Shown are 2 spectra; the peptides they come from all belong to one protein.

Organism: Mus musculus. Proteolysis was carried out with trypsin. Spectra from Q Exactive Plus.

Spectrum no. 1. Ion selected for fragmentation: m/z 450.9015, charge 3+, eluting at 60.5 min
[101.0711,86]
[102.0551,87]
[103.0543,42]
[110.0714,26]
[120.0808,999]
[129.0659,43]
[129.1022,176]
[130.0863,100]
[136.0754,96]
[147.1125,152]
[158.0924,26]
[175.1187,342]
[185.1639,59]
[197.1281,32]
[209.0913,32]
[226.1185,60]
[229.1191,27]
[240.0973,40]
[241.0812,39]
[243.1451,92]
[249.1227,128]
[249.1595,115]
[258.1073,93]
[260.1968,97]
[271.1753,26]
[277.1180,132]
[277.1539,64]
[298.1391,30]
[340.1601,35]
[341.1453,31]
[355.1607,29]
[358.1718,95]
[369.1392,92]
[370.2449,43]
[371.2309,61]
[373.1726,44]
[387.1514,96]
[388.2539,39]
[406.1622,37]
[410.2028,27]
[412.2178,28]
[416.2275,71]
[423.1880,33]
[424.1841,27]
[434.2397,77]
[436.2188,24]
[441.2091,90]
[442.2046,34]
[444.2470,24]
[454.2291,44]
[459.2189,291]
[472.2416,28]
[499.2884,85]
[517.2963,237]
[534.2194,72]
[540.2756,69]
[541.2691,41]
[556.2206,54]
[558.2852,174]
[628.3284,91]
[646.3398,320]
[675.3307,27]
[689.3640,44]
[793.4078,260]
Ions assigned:
y1 +K	147.11
y2 +I	260.20
y3 +Q	388.25
y4 +E	517.30
y5 +E	646.34
y6 +F	793.41
b2 +NK	243.15
b3 +D	358.17
b4 +T	459.22
b5 +V	558.29
y1-H2O	129.10
y1-NH3	130.09
y3-H2O	370.24
y3-NH3	371.23
y4-H2O	499.29
y5-H2O	628.33
b2-NH3	226.12
b3-H2O	340.16
b3-NH3	341.15
b4-H2O	441.21
b5-H2O	540.28
internal EQ-H2O	240.10
internal FE-CO	249.12
internal EQ	258.11
internal FE	277.12
internal EEQ-H2O	369.14
internal EEQ	387.15
internal FEE	406.16
internal KDTV	444.25
internal FEEQ	534.22
immonium Q	101.07
immonium E	102.06
immonium F	120.08
Sequence: NKDTVFEEQIK
Conf.: very strong

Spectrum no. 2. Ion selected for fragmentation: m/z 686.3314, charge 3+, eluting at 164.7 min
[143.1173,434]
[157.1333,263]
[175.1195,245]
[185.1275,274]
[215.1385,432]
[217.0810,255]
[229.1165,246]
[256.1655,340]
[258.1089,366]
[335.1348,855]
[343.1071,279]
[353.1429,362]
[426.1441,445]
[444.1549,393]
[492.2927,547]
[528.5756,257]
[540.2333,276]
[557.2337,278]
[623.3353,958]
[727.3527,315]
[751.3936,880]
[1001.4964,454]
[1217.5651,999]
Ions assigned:
y1 +R	175.12
y4 +GIF	492.29
y5 +M	623.34
y6 +Q	751.39
y8 +SY	1001.50
y10 +SE	1217.57
b3 +(pyro)-QAC(cam)	343.11
b4 +T	444.15
b5 +L	557.23
b7 +LG	727.35
b4-H2O	426.14
internal TL	215.14
internal SE	217.08
Sequence: (pyro)-QAC(cam)TLLGISESYQMGIFR
Conf.: very strong

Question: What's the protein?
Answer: Unconventional myosin-Va (Myo5a, Q99104).